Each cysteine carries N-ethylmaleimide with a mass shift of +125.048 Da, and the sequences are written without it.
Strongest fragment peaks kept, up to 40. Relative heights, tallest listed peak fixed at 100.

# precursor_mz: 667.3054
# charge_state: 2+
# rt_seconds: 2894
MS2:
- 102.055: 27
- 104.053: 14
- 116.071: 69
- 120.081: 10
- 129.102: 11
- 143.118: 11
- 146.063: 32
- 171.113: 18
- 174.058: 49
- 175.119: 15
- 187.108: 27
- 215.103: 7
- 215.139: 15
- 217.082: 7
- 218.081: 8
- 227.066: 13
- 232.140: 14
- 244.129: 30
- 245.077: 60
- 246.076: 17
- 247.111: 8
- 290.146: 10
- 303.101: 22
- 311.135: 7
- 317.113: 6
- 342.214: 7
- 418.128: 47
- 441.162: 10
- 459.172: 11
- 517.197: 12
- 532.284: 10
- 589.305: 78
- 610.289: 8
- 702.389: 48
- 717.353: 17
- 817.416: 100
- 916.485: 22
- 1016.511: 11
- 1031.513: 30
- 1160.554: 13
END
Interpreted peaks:
* 175.119 = y(1) +R
* 290.146 = y(2) +D
* 532.284 = y(3) +K[GG]
* 589.305 = y(4) +G
* 702.389 = y(5) +L
* 817.416 = y(6) +D
* 916.485 = y(7) +V
* 1031.513 = y(8) +D
* 1160.554 = y(9) +E
* 174.058 = b(1) +[Acetyl]-M
* 303.101 = b(2) +E
* 418.128 = b(3) +D
* 517.197 = b(4) +V
* 146.063 = a(1)
* 143.118 = int(LG-CO)
* 171.113 = int(LG)
* 187.108 = int(DV-CO)
* 215.103 = int(DV)
* 217.082 = int(ED-CO)
* 227.066 = int(ED-H2O)
* 245.077 = int(ED)
* 459.172 = int(EDVD)
* 102.055 = E immonium
* 104.053 = M immonium
Ranking:
1) [Acetyl]-MEDVDLGK[GG]DR	0.99
Elemental formula: C53H88N16O22S | Precursor mass error: -1.3 ppm | Intensity explained: 73% | Backbone bonds with an ion: 9 of 9 | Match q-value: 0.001 | Measured neutral mass: 1332.596 Da

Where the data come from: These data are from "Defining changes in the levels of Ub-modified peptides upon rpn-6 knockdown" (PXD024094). The sample was obtained from Caenorhabditis elegans. Experimental condition: material: whole worms; genotype: wild type; time: day 5 of adulthood; extract: diGly (K-ε-GG) peptide enrichment; treatment: vector RNAi (control). Digestion was done with trypsin. Fragmentation was carried out by HCD, with Q Exactive HF as the instrument.